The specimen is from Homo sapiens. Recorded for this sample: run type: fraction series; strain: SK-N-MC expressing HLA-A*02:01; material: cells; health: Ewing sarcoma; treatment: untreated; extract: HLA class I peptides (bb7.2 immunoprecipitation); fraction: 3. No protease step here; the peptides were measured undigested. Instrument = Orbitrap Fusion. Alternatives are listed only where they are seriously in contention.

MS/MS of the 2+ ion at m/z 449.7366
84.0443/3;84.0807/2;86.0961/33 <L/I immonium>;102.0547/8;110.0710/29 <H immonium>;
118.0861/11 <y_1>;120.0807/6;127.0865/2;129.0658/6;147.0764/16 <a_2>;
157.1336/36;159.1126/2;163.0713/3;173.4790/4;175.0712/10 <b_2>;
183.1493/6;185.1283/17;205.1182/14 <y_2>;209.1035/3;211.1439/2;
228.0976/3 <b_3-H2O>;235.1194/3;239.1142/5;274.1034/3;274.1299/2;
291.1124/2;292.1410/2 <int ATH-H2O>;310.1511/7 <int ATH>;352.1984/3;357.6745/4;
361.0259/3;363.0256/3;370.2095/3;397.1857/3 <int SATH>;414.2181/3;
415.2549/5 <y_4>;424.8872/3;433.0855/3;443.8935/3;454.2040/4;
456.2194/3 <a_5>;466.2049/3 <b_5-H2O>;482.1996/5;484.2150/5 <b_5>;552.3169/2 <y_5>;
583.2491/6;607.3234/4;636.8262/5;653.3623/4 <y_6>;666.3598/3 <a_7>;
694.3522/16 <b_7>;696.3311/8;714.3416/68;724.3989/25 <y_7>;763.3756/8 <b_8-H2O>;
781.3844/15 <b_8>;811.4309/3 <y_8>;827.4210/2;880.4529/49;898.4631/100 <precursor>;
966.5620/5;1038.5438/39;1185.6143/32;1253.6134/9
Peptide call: SSATHPISV
ID confidence: 99%
Modifications: none
Matched intensity: 46%
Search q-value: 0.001
Protein: Insulin receptor substrate 2 (IRS2, Q9Y4H2)